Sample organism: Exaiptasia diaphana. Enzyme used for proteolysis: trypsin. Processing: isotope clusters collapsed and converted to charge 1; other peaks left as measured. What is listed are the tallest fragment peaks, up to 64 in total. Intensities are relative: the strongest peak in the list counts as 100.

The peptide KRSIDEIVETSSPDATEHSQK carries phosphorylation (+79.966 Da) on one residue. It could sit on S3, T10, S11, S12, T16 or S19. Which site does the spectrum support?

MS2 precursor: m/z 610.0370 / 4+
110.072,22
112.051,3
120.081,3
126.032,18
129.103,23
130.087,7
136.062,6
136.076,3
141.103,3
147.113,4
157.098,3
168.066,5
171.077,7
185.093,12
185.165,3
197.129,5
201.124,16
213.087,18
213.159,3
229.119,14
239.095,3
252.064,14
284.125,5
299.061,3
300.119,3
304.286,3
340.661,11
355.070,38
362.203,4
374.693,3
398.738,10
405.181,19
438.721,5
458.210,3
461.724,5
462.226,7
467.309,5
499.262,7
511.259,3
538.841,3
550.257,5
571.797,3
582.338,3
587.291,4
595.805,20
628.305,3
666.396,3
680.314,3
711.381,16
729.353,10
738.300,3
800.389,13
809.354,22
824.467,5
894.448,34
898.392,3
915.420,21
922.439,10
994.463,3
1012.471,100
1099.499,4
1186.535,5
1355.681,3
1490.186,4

When tested against b5 2+ at 340.661, b6 2+ at 405.181 and b6 at 809.354, the placement at S3 holds and the placement at T10 does not. Compatible with b5 2+ at 340.661, b6 2+ at 405.181 and b6 at 809.354: S3. Not compatible: S11. b5 2+ at 340.661, b6 2+ at 405.181 and b6 at 809.354 will fit S3 but will not fit S12. Modification site S3, peptide KRS[Phospho]IDEIVETSSPDATEHSQK.

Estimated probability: 99%
Fragment assignments: 1012.471 is y9 | 894.448 is a7 | 129.103 is y1-H2O | 809.354 is b6 | 110.072 is imm H | 915.420 is y8 | 405.181 is b6 2+ | 213.087 is internal-PD | 201.124 is internal-ID-CO | 711.381 is b6-H3PO4 | 229.119 is internal-ID | 800.389 is y7 | 185.093 is internal-SP | 340.661 is b5 2+ | 729.353 is y6 | 922.439 is b7 | 130.087 is y1-NH3 | 499.262 is y4 | 824.467 is b7-H3PO4 | 550.257 is y10 2+ | 461.724 is b7 2+ | 467.309 is b4-H3PO4 | 1186.535 is y11 | 284.125 is internal-PDA | 362.203 is y3 | 1099.499 is y10 | 147.113 is y1 | 994.463 is y9-H2O | 185.165 is internal-IV-CO | 300.119 is internal-SPD | 680.314 is b5 | 511.259 is b8 2+ | 582.338 is b5-H3PO4 | 628.305 is y5 | 213.159 is internal-IV | 898.392 is y8-NH3 | 157.098 is internal-SP-CO | 458.210 is y8 2+